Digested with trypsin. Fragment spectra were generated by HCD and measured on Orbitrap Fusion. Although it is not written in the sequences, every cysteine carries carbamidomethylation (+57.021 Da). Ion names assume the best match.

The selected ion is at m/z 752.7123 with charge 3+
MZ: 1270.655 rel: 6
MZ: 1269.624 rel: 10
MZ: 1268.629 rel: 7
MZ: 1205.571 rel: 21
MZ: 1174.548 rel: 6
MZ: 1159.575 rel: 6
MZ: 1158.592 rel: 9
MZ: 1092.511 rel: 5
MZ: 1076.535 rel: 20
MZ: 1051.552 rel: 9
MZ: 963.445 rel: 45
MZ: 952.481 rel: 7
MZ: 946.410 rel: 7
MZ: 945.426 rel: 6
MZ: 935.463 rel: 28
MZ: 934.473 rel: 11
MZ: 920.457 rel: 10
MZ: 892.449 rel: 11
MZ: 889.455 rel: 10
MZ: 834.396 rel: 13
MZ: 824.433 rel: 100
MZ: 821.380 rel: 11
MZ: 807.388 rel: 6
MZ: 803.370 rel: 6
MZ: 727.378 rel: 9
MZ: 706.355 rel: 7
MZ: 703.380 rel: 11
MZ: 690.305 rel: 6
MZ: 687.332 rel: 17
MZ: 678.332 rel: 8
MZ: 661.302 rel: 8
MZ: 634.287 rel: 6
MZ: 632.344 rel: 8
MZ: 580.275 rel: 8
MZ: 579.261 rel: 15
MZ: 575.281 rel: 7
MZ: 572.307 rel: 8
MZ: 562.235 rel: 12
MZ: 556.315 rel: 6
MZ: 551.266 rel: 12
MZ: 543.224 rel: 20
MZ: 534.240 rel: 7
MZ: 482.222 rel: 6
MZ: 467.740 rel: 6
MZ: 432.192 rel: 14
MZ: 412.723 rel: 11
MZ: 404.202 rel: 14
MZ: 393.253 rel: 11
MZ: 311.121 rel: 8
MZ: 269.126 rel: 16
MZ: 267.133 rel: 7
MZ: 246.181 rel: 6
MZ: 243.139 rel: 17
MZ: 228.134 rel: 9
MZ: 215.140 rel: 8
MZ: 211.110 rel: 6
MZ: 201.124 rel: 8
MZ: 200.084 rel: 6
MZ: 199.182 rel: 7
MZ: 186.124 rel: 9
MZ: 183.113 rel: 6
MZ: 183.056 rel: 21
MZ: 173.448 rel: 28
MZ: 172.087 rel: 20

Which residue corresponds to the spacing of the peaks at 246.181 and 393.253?
Gap 147.072: phenylalanine (F), residue mass 147.068.

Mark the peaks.
246.181 y2 +VK | 393.253 y3 +F | 556.315 y4 +Y | 727.378 y6 +GN | 824.433 y7 +P | 412.723 y7(2+) | 952.481 y8 +Q | 1051.552 y9 +V | 572.307 b5 | 687.332 b6 +D | 834.396 b7 +F | 963.445 b8 +E | 482.222 b8(2+) | 1076.535 b9 +I | 1205.571 b10 +E | 807.388 y7-NH3 | 404.202 y7-NH3(2+) | 935.463 y8-NH3 | 945.426 b8-H2O | 946.410 b8-NH3 | 183.113 int(TV-H2O) | 201.124 int(TV) | 228.134 int(VQ) | 269.126 int(PGN) | 432.192 int(PGNY) | 579.261 int(PGNYF)

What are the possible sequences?
NKTVEDFEIEVQPGNYFVK
Confidence: 99%
Not ruled out: none close

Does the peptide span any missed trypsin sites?
1 missed: after K2.

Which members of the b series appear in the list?
b5, b6, b7, b8, b9 and b10.

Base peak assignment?
Ion y7 is the peak at m/z 824.433: the last 7 residues (PGNYFVK), charge 1+.

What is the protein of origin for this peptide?
YARHG domain-containing protein (HMPREF0397_1238, D5RDF3), residues 194 to 212.